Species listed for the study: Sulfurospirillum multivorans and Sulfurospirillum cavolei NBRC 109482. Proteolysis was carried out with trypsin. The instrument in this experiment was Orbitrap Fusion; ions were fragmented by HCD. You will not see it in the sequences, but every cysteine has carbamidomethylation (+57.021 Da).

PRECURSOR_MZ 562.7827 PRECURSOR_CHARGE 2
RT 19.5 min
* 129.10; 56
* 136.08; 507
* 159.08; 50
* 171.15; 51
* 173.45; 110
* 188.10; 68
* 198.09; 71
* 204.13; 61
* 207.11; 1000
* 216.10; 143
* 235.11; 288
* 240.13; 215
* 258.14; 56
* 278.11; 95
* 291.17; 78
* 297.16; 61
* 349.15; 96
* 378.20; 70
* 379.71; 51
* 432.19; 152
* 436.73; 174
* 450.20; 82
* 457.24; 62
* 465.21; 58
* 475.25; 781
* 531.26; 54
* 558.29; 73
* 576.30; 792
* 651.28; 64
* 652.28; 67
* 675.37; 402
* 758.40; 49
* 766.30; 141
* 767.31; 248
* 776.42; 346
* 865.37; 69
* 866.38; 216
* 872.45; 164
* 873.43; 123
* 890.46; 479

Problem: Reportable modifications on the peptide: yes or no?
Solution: No reportable modification.

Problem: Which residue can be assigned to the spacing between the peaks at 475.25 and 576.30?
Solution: The residue matching the gap of 101.05 is threonine (T), residue mass 101.05.

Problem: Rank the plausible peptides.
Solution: AYNTVTPSSGK, high

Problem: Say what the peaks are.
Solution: 129.10 [y1-H2O] | 136.08 [imm Y] | 188.10 [internal-NT-CO] | 198.09 [internal-NT-H2O] | 204.13 [y2] | 207.11 [a2] | 216.10 [internal-NT] | 235.11 [b2] | 278.11 [internal-YN] | 291.17 [y3] | 349.15 [b3] | 378.20 [y4] | 379.71 [y8-H2O^2] | 432.19 [b4-H2O] | 436.73 [y9-H2O^2] | 450.20 [b4] | 457.24 [y5-H2O] | 475.25 [y5] | 531.26 [b5-H2O] | 558.29 [y6-H2O] | 576.30 [y6] | 675.37 [y7] | 758.40 [y8-H2O] | 776.42 [y8] | 872.45 [y9-H2O] | 873.43 [y9-NH3] | 890.46 [y9]
Looks chimeric with: GTVVDADGCTK [z=2] - 159.08 [b2] | 258.14 [b3] | 465.21 [y4] | 651.28 [y6] | 766.30 [y7] | 865.37 [y8]